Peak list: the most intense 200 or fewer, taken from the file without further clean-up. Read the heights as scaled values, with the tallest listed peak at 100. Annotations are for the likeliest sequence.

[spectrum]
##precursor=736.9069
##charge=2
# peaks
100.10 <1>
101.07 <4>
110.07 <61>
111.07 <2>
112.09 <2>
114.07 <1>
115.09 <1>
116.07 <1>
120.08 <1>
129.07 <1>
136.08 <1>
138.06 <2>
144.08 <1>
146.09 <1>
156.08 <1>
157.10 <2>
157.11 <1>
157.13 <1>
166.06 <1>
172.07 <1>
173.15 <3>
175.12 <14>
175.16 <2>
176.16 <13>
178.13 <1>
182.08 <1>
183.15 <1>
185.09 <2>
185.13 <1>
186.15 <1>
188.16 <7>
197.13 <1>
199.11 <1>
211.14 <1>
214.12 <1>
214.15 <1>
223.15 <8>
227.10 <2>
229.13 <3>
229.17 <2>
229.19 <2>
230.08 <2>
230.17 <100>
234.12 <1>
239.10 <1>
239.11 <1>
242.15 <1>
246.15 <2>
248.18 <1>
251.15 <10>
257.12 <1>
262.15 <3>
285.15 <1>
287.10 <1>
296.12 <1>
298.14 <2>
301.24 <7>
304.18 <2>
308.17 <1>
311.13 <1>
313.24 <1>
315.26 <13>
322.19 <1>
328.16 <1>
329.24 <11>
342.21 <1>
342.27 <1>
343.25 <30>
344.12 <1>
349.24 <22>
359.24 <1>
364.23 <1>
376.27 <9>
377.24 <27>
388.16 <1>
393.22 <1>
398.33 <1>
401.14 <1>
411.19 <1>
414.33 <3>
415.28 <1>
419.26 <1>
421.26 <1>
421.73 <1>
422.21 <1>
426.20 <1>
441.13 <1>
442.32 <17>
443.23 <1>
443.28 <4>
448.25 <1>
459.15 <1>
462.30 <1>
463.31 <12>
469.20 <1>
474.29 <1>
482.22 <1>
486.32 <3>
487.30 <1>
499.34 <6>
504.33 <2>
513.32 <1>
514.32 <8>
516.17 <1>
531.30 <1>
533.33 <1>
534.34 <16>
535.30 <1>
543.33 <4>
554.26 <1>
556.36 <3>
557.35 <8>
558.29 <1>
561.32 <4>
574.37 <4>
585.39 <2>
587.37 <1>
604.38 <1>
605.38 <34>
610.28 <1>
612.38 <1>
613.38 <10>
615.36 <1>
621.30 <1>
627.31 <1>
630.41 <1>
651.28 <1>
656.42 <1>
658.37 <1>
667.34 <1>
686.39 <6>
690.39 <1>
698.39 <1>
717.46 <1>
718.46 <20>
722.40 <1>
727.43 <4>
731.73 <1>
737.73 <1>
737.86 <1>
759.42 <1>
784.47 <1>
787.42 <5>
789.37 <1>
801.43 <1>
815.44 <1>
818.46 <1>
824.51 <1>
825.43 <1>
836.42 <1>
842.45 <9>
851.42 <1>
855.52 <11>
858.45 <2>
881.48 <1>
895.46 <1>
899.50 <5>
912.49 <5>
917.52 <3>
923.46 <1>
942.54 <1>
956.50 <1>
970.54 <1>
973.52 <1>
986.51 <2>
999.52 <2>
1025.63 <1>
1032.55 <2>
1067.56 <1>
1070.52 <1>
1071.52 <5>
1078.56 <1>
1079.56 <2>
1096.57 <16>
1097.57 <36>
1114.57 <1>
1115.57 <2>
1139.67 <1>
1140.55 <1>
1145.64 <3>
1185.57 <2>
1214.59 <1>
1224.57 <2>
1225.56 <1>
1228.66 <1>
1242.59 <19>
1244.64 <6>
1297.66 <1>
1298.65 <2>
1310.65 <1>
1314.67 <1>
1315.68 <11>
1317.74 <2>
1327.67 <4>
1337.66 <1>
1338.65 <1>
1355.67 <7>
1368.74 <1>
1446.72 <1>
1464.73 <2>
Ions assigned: 175.12 y1+ +R, 246.15 y2+ +A, 359.24 y3+ +I, 487.30 y4+ +Q, 615.36 y5+ +Q, 686.39 y6+ +A, 815.44 y7+ +E, 912.49 y8+ +P, 999.52 y9+ +S, 1096.57 y10+ +P, 377.24 b1+ +[TMT6plex]-F, 474.29 b2+ +P, 561.32 b3+ +S, 658.37 b4+ +P, 787.42 b5+ +E, 858.45 b6+ +A, 986.51 b7+ +Q, 1114.57 b8+ +Q, 157.11 y1-H2O+, 229.13 y2-NH3+, 342.21 y3-NH3+, 895.46 y8-NH3+, 1078.56 y10-H2O+, 349.24 a1+, 533.33 a3+, 759.42 a5+, 101.07 immonium Q, 112.09 immonium R-NH3, 120.08 immonium F, 230.17 tag ion
Rank 1: [TMT6plex]-FPSPEAQQIAR
ID confidence: very strong
Elemental formula: C63[13C]4H106N17[15N]O19
Mass error: +0.4 ppm
Bond coverage: 10 of 10
Order not fixed by the main ion series: none

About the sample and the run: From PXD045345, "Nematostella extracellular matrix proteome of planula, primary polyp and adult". Organism: Nematostella vectensis. The study defines the extracellular matrix proteome (matrisome) of the sea anemone Nematostella vectensis and how it changes across life stages. Decellularized mesoglea from planula larvae (3 dpf), primary polyps (10 dpf) and adults was analysed in biological triplicates by TMT9plex quantitative proteomics with high pH fractionation. Sample conditions: material: decellularized mesoglea (extracellular matrix). Protease for the digest: trypsin. Mass spectrometer: Q Exactive.